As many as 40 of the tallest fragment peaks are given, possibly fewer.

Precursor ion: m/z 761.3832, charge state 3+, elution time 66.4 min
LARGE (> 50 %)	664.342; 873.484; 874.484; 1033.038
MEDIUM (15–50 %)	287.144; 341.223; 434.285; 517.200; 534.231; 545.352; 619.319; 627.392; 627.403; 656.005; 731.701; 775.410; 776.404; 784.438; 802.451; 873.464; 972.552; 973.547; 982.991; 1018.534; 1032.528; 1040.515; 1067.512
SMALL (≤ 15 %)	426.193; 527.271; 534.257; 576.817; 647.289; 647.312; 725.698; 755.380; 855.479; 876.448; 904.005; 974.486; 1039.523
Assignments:
y7: 802.45
y8 +A: 873.48
y9 +V: 972.55
b4: 534.23
b5 +L: 647.31
b6 +K: 775.41
b8 +YE: 1067.51
b8++: 534.26
b16++: 982.99
b17++ +V: 1032.53
y7-H2O: 784.44
y8-H2O: 855.48
b4-NH3: 517.20
b10-NH3++: 647.29
b16-NH3++: 974.49
a5: 619.32
a8: 1039.52
prec-H2O+++: 755.38
internal-FRLK: 545.35
b17++ isotope: 1033.04
Possible peptides: {"DDFRLKYENEVALRQSVEA": "99%"}
Elemental formula: C99H156N28O34
Calculated mass: 2281.1339 Da
Matched intensity: 49%
Cleavages seen: 9 of 18
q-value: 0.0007
Residues whose order the peaks leave open: D1-R4, Y7-E8, N9-E10, L13-S16, E18-A19

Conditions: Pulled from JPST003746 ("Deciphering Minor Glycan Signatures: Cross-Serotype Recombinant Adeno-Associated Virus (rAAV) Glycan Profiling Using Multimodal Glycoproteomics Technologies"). rAAV preparations enriched with Urtica dioica lectin at protein level, optionally Asp-N digested and glycopeptides re-enriched with UDA; LC-MS/MS on timsTOF fleX for glycopeptide identification. Recorded for this sample: organism: adeno-associated virus (recombinant vector); material: purified recombinant AAV vector preparation. For digestion, Asp-N was used. The spectra were recorded on timsTOF fleX MALDI-2.